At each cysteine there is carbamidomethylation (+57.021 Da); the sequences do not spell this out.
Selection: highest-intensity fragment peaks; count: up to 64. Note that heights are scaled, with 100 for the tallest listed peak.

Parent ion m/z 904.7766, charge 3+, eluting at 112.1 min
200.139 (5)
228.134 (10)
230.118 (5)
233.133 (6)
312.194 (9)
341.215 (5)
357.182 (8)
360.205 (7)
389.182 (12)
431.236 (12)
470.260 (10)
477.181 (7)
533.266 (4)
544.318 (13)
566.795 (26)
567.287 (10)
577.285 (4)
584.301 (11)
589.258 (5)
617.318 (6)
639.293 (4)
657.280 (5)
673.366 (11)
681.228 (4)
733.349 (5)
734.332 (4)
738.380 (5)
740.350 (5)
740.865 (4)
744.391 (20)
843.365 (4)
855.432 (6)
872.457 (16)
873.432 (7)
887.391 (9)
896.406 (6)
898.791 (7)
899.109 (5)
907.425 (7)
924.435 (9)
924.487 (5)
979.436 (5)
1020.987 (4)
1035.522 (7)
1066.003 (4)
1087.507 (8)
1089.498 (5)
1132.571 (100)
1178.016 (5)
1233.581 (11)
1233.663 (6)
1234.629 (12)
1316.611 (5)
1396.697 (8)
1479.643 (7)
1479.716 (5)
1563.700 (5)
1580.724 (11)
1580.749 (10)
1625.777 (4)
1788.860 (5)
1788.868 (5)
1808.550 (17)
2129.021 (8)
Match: NILENPGWYTQYTPYQAEIAQGR (prob. 0.99)
PTMs: none
Monoisotopic mass: 2711.2980 Da
Precursor error: +3.7 ppm
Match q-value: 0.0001
Peak annotations: 1132.571 y10, 566.795 y10++, 744.391 y7, 872.457 y8, 544.318 y5, 431.236 y4, 389.182 int(PYQ), 584.301 b5, 673.366 y6, 567.287 b5-NH3, 228.134 b2, 470.260 b4, 1580.749 b13, 2129.021 y18, 1087.507 b9, 1396.697 y12, 1035.522 y9, 360.205 y3, 907.425 b8-NH3, 855.432 y8-NH3, 617.318 y11++, 341.215 b3, 589.258 int(PYQAE), 738.380 b7, 200.139 a2, 1316.611 b11, 1479.716 b12, 899.109 p-NH3+++, 1178.016 y20-NH3++, 1563.700 b13-NH3, 1788.860 y15, 1625.777 y14

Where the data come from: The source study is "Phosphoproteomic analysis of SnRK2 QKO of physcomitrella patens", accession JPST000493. Sample conditions: organism: Physcomitrella patens. The peptides come from proteins digested with trypsin. Acquisition was done on TripleTOF 5600.